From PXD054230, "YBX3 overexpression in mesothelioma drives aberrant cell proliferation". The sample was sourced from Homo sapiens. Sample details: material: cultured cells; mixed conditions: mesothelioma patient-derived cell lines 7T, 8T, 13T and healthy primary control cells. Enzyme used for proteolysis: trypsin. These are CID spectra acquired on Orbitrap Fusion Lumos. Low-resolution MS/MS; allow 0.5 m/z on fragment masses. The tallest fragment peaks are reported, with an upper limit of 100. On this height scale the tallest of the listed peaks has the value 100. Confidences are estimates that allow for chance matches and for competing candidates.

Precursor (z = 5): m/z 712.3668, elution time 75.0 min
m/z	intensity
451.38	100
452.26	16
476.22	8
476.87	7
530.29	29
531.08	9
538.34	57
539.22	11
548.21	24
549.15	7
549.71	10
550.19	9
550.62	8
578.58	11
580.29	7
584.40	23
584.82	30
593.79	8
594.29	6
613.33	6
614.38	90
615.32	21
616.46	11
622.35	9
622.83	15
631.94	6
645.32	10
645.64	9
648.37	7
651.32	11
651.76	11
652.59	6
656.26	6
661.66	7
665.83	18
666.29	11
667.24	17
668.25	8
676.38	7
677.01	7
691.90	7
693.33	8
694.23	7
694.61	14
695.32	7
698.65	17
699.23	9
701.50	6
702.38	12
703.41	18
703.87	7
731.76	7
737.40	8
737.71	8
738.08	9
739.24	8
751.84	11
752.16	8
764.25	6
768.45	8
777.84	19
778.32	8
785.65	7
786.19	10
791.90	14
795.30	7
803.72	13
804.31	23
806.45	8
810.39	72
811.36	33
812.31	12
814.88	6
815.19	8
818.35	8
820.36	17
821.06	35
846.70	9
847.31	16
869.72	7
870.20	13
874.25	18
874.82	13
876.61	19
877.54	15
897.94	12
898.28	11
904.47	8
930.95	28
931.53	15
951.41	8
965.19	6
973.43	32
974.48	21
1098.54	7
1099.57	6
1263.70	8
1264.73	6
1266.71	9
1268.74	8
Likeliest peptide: [TMTpro]-GEVTEMFSYEESNPK[TMTpro]DPAAVTESK[TMTpro]
Assignment confidence: very strong, 99%
Chemical formula: C137[13C]21H248N30[15N]6O53S
Calculated monoisotopic mass: 3556.8065 Da
Error: -2.5 ppm
Backbone bonds with an ion: 9 of 23
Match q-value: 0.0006
Protein match: Signal peptide peptidase (HM13, Q8TCT9)
Taxon: Homo sapiens
Measured neutral mass: 3556.798 Da
Residues the ladder does not order: G1-E5, S8-S12, P14-V20
Annotation:
- y1, 451.38
- y1 M+1, 452.26
- y2, 538.34
- y2 M+1, 539.22
- y3, 667.24
- y3 M+1, 668.25
- y4, 768.45
- b5, 820.36
- y17+++, 821.06
- b12++, 847.31
- b13++, 904.47
- b6, 951.41
- b7, 1098.54
- b7 M+1, 1099.57